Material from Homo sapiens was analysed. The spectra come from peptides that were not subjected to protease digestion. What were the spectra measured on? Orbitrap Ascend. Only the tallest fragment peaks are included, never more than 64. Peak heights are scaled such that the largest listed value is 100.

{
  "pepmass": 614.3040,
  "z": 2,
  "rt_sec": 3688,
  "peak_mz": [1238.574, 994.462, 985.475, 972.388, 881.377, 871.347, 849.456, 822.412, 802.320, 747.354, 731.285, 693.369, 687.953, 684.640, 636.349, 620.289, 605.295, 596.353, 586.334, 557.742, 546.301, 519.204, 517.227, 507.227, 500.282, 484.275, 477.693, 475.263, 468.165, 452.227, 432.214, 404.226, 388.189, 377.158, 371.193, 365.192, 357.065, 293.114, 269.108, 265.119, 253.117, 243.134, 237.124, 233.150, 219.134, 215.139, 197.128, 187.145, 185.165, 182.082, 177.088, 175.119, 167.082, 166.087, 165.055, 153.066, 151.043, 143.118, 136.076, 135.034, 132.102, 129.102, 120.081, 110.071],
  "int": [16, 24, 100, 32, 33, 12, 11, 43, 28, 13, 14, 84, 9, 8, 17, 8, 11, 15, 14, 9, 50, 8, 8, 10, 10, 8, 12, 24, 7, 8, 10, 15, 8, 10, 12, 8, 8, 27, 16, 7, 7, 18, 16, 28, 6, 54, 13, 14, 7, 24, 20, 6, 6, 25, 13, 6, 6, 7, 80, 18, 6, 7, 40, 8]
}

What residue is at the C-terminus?
Arginine, i.e. R.

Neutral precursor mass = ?
1226.593 Da, i.e. (m/z − 1.00728) × 2.

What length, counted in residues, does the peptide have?
Its length is 10 residues.

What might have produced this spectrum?
1. EIYEFAATQR, 0.99

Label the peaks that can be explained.
175.119 is y1, 404.226 is y3, 475.263 is y4, 546.301 is y5, 693.369 is y6, 822.412 is y7, 985.475 is y8, 243.134 is b2, 388.189 is b3-H2O, 517.227 is b4-H2O, 215.139 is a2, 605.295 is parent-H2O++, 265.119 is internal YE-CO, 293.114 is internal YE, 120.081 is imm F, 136.076 is imm Y

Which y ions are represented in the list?
y1, y3, y4, y5, y6, y7 and y8.

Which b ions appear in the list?
b2.